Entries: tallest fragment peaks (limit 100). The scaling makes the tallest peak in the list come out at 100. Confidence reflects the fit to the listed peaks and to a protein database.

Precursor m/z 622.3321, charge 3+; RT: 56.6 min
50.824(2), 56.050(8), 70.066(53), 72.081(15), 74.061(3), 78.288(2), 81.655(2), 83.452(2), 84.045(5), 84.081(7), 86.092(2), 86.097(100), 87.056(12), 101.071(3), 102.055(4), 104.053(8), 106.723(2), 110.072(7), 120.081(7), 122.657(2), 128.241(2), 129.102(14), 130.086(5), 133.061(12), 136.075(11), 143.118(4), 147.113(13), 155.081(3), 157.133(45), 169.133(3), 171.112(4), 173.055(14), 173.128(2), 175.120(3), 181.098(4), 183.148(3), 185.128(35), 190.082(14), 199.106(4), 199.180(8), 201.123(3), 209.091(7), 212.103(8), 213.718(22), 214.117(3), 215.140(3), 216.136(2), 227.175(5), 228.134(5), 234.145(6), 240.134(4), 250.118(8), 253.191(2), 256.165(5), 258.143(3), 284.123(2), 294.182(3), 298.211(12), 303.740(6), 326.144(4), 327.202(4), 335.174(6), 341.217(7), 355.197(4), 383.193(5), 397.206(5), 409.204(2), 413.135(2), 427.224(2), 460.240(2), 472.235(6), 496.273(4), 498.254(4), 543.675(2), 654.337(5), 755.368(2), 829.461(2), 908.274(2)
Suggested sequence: AILLNYPNNPTGVTYSK [fairly confident, 90%]
Elemental formula: C85H133N21O26 | Error: +0.8 ppm | Cleavages seen: 7 of 16 | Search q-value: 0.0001 | Precursor neutral mass: 1863.974 Da
Identified fragments: 86.097 imm(L/I); 70.066 imm(P); 157.133 a2; 185.128 b2; 72.081 imm(V); 129.102 y1-H2O; 147.113 y1; 87.056 imm(N); 298.211 b3; 136.075 imm(Y); 212.103 internal PN; 199.180 internal IL-CO; 84.081 imm(K-NH3); 341.217 internal LLN; 234.145 y2; 130.086 y1-NH3; 227.175 internal IL; 228.134 internal LN; 397.206 y3; 654.337 y6; 240.134 internal TGV-H2O; 326.144 internal PNN; 498.254 y4; 199.106 y3 2+; 355.197 internal PTGV; 74.061 y1 2+; 258.143 internal TGV; 201.123 internal VT; 216.136 y2-H2O; 173.128 internal VT-CO

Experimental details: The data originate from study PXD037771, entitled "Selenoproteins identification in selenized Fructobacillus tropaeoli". The sample analysed here came from Fructobacillus tropaeoli. Sample details: strain: CRL 2034; material: cell-free extract; medium: MRSf; time: 24 h growth; extract: size-exclusion chromatography selenium peak fraction, trypsin digest. Digestion enzyme: trypsin. The fragmentation method was HCD, and the measurements were made on Q Exactive HF.